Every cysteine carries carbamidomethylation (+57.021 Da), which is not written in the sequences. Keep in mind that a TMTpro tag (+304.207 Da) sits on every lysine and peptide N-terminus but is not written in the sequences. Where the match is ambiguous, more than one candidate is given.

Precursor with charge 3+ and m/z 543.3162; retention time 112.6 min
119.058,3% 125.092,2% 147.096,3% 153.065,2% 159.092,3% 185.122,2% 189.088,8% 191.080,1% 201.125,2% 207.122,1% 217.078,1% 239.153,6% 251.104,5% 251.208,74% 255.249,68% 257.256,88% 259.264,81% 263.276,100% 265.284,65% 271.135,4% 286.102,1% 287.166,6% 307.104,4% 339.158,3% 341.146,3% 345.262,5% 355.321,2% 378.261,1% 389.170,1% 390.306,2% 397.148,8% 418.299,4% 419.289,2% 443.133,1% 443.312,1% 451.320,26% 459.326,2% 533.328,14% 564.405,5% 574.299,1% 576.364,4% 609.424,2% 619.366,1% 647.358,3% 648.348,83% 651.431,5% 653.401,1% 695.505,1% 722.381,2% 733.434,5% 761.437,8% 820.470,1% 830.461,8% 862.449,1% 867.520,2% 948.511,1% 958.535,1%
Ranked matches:
* LDDISESIK	0.99
Modifications: only the fixed ones | Elemental formula: C59[13C]14H124N12[15N]4O24 | Precursor error: -3.5 ppm | Explained intensity: 21% | Measured neutral mass: 1626.927 Da | Termini: one end was not made by the enzyme
Annotation: y1 = 451.320 | y2 = 564.405 | y3 = 651.431 | y5 = 867.520 | b1 = 418.299 | b2 = 533.328 | b3 = 648.348 | b4 = 761.437 | b5-H2O = 830.461 | a1 = 390.306

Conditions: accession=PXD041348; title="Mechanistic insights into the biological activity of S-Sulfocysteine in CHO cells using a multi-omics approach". Taxonomy: Cricetulus griseus. Sample details: run type: fraction series; strain: CHO-K1 GS; material: cells; extract: tryptic peptides, high pH reversed-phase fraction; fraction: fraction 2. Digest: trypsin. Data acquired on timsTOF Pro.